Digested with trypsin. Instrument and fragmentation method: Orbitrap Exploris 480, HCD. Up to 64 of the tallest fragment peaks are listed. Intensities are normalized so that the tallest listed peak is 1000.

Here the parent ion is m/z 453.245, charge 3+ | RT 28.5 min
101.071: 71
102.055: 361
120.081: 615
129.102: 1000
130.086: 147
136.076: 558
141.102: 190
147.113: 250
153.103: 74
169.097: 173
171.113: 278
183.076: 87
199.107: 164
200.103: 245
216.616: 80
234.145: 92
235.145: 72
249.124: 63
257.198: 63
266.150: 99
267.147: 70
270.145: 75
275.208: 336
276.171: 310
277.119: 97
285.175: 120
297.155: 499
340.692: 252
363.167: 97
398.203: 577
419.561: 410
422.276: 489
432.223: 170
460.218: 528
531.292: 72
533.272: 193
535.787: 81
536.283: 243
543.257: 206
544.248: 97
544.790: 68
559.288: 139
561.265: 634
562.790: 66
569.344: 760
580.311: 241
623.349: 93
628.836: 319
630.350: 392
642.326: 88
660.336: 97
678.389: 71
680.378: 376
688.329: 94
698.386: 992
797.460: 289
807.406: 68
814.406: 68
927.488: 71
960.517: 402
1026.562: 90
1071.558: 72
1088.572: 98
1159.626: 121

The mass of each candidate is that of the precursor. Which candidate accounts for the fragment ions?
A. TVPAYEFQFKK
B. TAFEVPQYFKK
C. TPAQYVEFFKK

Chosen: C (TPAQYVEFFKK). b and y ions matched: 4 for A, 4 for B and 17 for C.

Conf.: 0.99
Annotation:
m/z 101.07: immonium Q
m/z 102.06: immonium E
m/z 120.08: immonium F
m/z 129.10: y1-H2O
m/z 130.09: y1-NH3
m/z 136.08: immonium Y
m/z 141.10: internal PA-CO
m/z 147.11: y1
m/z 169.10: internal PA
m/z 171.11: a2
m/z 199.11: b2
m/z 200.10: internal AQ
m/z 249.12: internal EF-CO
m/z 257.20: y2-H2O
m/z 270.15: b3
m/z 275.21: y2
m/z 276.17: internal FK
m/z 277.12: internal EF
m/z 285.18: y4^2
m/z 297.16: internal PAQ
m/z 340.69: y5-H2O^2
m/z 363.17: internal AQY
m/z 398.20: b4
m/z 419.56: y10^3
m/z 422.28: y3
m/z 460.22: internal PAQY
m/z 533.27: a5
m/z 535.79: y8-H2O^2
m/z 536.28: y8-NH3^2
m/z 543.26: b5-H2O
m/z 544.79: y8^2
m/z 559.29: internal PAQYV
m/z 561.27: b5
m/z 569.34: y4
m/z 580.31: y9^2
m/z 628.84: y10^2
m/z 642.33: b6-H2O
m/z 660.34: b6
m/z 680.38: y5-H2O
m/z 688.33: internal PAQYVE
m/z 698.39: y5
m/z 797.46: y6
m/z 960.52: y7
m/z 1071.56: y8-NH3
m/z 1088.57: y8